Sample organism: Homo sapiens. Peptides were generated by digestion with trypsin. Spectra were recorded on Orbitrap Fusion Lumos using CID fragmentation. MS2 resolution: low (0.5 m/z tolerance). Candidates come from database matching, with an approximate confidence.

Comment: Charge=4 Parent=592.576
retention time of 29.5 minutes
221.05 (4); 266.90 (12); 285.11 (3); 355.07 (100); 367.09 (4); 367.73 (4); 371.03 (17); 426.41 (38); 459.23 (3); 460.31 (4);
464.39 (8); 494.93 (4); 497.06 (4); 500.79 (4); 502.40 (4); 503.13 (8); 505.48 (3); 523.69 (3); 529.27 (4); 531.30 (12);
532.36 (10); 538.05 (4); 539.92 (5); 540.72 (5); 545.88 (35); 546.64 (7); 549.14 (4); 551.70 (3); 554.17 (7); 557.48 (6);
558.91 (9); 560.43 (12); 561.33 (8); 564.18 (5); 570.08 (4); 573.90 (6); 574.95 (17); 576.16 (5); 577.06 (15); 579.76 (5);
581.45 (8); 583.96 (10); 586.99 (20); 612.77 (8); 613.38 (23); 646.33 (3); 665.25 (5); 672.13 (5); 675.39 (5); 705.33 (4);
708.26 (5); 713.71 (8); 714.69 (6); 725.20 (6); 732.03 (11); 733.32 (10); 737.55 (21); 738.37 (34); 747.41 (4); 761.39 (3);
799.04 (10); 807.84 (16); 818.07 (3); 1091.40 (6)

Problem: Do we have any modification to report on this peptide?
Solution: Yes, record a TMT 6/10/11-plex tag on the N-terminus, a TMT 6/10/11-plex tag on K9, a TMT 6/10/11-plex tag on K12 and a TMT 6/10/11-plex tag on K13.

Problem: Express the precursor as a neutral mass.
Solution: 2366.275 Da, obtained as 4 × (m/z − 1.00728).

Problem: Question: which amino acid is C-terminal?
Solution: K (lysine).

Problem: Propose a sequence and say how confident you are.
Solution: {"[TMT6plex]-DADSDENDK[TMT6plex]GEK[TMT6plex]K[TMT6plex]": "98%"}

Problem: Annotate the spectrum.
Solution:
* 531.30 = b3
* 545.88 = y8+++
* 583.96 = y9+++
* 613.38 = y10+++
* 733.32 = b5
* 1091.40 = b8

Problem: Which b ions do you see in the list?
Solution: b3, b5 and b8.